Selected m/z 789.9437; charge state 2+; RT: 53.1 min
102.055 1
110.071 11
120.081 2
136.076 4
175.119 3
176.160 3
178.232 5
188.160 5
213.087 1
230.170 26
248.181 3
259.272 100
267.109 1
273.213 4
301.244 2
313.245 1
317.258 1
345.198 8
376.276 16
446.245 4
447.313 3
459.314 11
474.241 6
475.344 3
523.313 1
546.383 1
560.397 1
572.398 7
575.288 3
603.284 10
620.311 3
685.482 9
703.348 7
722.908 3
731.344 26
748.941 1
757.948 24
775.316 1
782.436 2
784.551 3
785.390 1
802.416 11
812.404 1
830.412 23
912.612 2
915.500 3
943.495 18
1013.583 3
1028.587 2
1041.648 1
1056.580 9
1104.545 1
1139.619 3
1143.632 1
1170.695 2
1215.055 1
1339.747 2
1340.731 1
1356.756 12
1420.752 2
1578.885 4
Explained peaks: 376.276 [y1]; 523.313 [y2]; 345.198 [b1]; 474.241 [b2]; 603.284 [b3]; 731.344 [b4]; 830.412 [b5]; 943.495 [b6]; 1056.580 [b7]; 459.314 [y2-CH4SO]; 572.398 [y3-CH4SO]; 685.482 [y4-CH4SO]; 784.551 [y5-CH4SO]; 912.612 [y6-CH4SO]; 1041.648 [y7-CH4SO]; 1170.695 [y8-CH4SO]; 812.404 [b5-H2O]; 1139.619 [b8-CH4SO]; 446.245 [a2]; 575.288 [a3]; 703.348 [a4]; 802.416 [a5]; 915.500 [a6]; 1028.587 [a7]; 757.948 [parent-CH4SO 2+]; 1578.885 [parent]; 102.055 [Imm-E]; 230.170 [whole tag]
Peptide matches:
- (tmt)-DEEQVLLM(ox)K(tmt) 99%
Modified residues: a TMT 6/10/11-plex tag on the N-terminus, oxidation on M8 and a TMT 6/10/11-plex tag on K9
Formula: C63[13C]8H121N13[15N]2O22S
Calculated monoisotopic mass: 1577.8740 Da
Mass error: -0.8 ppm
Cleavages seen: 8 of 8
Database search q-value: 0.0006
From protein: RNA polymerase sigma-E factor (sigE, P06222)
Species: Bacillus subtilis
Neutral mass: 1577.873 Da

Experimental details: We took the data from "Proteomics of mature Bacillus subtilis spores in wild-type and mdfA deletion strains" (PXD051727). Sample: Bacillus subtilis PY79. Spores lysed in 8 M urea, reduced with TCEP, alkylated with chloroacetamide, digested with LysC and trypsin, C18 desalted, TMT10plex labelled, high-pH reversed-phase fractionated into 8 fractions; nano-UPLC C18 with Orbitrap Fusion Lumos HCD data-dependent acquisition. Sample details: strain: PY79; material: mature spores; extract: high pH reversed-phase peptide fraction; fraction: 1. enzyme=trypsin.